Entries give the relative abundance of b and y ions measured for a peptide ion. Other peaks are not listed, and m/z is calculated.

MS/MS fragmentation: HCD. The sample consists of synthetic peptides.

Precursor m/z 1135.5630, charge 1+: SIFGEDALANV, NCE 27
201.123: 8 = b2
232.129: 11 = y2
303.166: 14 = y3
348.192: 12 = b3
405.213: 5 = b4
416.250: 8 = y4
487.287: 7 = y5
534.256: 25 = b5
602.314: 10 = y6
649.283: 40 = b6
720.320: 100 = b7
731.357: 3 = y7
788.378: 21 = y8
833.404: 59 = b8
904.441: 43 = b9
935.447: 23 = y9
1018.484: 13 = b10

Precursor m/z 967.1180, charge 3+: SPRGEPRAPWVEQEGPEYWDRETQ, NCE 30
147.076: 9 = y1
185.092: 2 = b2
248.124: 10 = y2
341.193: 11 = b3
390.709: 29 = b7++
426.228: 12 = b8++
527.257: 100 = b5
533.268: 69 = y4
567.794: 4 = b10++
612.270: 7 = y9++
617.328: 8 = b11++
640.781: 3 = y10++
648.295: 9 = y5
681.849: 41 = b12++
745.879: 11 = b13++
810.400: 57 = b14++
838.911: 18 = b15++
951.958: 35 = b17++
997.437: 22 = y7
1024.953: 7 = y16++
1033.490: 14 = b18++
1126.530: 7 = b19++
1184.043: 46 = b20++
1187.048: 80 = y19++
1223.533: 14 = y9
1280.080: 10 = y21++
1280.554: 50 = y10
1409.597: 8 = y11
1537.655: 7 = y12
1666.698: 3 = y13

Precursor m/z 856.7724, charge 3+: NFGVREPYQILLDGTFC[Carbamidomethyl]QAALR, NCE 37
175.119: 40 = y1
262.119: 31 = b2
288.203: 14 = y2
319.140: 15 = b3
359.240: 19 = y3
430.277: 23 = y4
482.238: 7 = b8++
546.267: 40 = b9++
558.336: 18 = y5
574.310: 12 = b5
602.809: 17 = b10++
703.352: 19 = b6
718.366: 48 = y6
800.405: 5 = b7
803.424: 6 = y14++
865.435: 43 = y7
963.468: 46 = b8
966.483: 23 = y8
1023.504: 91 = y9
1091.527: 100 = b9
1138.531: 84 = y10
1204.611: 23 = b10
1251.615: 58 = y11
1317.695: 13 = b11
1364.699: 20 = y12

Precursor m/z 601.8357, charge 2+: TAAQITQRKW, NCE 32
173.092: 67 = b2
205.097: 4 = y1
244.129: 21 = b3
333.192: 4 = y2
359.703: 2 = y5++
372.188: 30 = b4
416.245: 5 = y6++
480.275: 14 = y7++
485.272: 6 = b5
489.293: 11 = y3
499.791: 3 = b9++
515.793: 52 = y8++
551.312: 18 = y9++
617.352: 18 = y4
718.399: 100 = y5
831.484: 83 = y6
870.479: 5 = b8
959.542: 39 = y7
998.574: 5 = b9
1030.579: 40 = y8
1101.616: 2 = y9